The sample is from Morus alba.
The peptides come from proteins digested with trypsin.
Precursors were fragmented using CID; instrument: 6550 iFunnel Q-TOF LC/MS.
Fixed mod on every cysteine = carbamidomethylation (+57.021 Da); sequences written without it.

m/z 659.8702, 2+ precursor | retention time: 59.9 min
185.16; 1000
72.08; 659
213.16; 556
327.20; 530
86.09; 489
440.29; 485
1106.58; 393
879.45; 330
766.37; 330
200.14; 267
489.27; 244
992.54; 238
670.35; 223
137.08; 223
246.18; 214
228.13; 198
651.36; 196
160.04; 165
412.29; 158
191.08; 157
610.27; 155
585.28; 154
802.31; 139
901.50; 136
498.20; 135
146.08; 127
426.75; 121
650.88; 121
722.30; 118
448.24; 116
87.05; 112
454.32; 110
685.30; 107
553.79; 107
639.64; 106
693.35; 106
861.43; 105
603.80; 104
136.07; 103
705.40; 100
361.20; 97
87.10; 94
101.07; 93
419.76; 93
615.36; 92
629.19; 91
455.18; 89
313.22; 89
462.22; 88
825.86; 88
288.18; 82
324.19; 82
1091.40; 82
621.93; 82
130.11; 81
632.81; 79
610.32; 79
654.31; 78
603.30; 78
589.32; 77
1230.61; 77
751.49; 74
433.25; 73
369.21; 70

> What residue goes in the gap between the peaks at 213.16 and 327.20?
A difference of 114.04 is observed; it matches asparagine (N), residue mass 114.04.

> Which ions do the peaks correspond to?
mz,ion
185.16,a2
72.08,imm V
213.16,b2
327.20,b3
86.09,imm L/I
440.29,b4
1106.58,y10
879.45,y8
766.37,y7
200.14,internal-IN-CO
489.27,y5
992.54,y9
246.18,y2
228.13,internal-IN
651.36,prec-NH3²⁺
412.29,a4
901.50,b8
650.88,prec-H2O²⁺
553.79,y10²⁺
861.43,y8-H2O
136.07,imm Y
361.20,y3
87.10,imm L/I 13C
610.32,y11²⁺
603.30,y6

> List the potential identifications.
VINLLYNAGDVK
Confidence: confident